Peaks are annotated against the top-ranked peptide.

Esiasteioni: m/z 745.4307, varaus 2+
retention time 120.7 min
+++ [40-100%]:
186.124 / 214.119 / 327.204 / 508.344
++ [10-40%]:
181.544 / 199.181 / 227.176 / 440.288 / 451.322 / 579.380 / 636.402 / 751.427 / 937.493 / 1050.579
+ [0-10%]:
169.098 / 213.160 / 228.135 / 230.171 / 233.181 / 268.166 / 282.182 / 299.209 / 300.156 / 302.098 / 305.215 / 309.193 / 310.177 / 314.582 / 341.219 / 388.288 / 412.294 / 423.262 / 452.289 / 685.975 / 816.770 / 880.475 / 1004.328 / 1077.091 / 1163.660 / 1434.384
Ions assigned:
186.124  a2
199.181  int(LL-CO)
213.160  int(VL)
214.119  b2
227.176  int(LL)
299.209  a3
300.156  int(LGE)
302.098  int(GED)
305.215  intact tag
309.193  b3-H2O
310.177  b3-NH3
327.204  b3
412.294  a4
423.262  b4-NH3
440.288  b4
451.322  y1
508.344  y2
579.380  y3
636.402  y4
751.427  y5
880.475  y6
937.493  y7
1050.579  y8
1163.660  y9
Proposed peptide: NVLLLGEDGAGK[+304.2071] [99%]
PTMs: a TMTpro tag on K12; Formula: C59[13C]7H113N15[15N]2O21; Calculated monoisotopic mass: 1488.8472 Da; Error: -0.3 ppm; Explained intensity: 85%; Cleavages seen: 10 of 11; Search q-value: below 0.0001; From protein: Cytoplasmic dynein 1 light intermediate chain 1 (Dync1li1, Q8R1Q8); Residues: 69-80; Species: Mus musculus; Stretches of unproven order: N1-V2

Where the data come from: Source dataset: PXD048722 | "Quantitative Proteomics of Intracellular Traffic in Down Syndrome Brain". Species sampled: Mus musculus. The study asks whether chronic fluoxetine treatment in young adulthood changes the synaptic proteome of the cerebral cortex in the Ts65Dn Down syndrome mouse model compared with euploid littermates. Male trisomic and euploid mice received fluoxetine or water from 28 to 88 days of age (4 per group), and synaptic fractions were compared by multiplexed quantitative proteomics. The sample: strain: Ts65Dn x B6C3F1 offspring; material: cerebral cortex synaptic fraction; extract: Triton-insoluble synaptic fraction. The protein sample was treated with trypsin for digestion. What were the spectra measured on? Orbitrap Fusion.